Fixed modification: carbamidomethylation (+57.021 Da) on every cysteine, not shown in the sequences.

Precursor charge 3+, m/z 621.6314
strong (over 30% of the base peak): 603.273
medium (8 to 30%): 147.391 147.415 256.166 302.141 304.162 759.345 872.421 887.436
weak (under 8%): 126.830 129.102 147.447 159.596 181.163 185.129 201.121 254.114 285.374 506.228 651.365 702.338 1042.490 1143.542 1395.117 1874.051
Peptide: KPM(+15.99)QEELSTTVPSDER
Estimated confidence: good, 90%
Modifications: oxidation on M3; Theoretical neutral mass: 1861.8728 Da; Precursor mass error: -0.2 ppm; Share of listed intensity explained: 58%; Backbone bonds with an ion: 4 of 15; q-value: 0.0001; Protein match: Structural maintenance of chromosomes protein (LOC113499145, A0A7E5W3U5); Species: Trichoplusia ni; Precursor neutral mass: 1861.872 Da; Stretches of unproven order: K1-L7, S8-T10, P12-D14, E15-R16
Identified fragments: y5(2+) (302.141) | y2 (304.162) | y5 (603.273) | y6 (702.338) | b7 (872.421) | b9-H2O (1042.490) | b10-H2O (1143.542)

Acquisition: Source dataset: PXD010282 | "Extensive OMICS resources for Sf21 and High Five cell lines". The study covers Spodoptera frugiperda and Trichoplusia ni. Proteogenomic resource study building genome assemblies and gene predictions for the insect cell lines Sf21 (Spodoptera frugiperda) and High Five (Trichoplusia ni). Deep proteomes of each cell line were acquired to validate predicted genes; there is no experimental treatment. Sample details: strain: High Five; material: cells; extract: tryptic peptides, high pH reversed-phase prefractionated; method: MaxQuant Andromeda peak list, HCD FTMS. Proteins were proteolysed with trypsin. Fragment m/z values are singly charged equivalents where a charge could be assigned, and as recorded otherwise.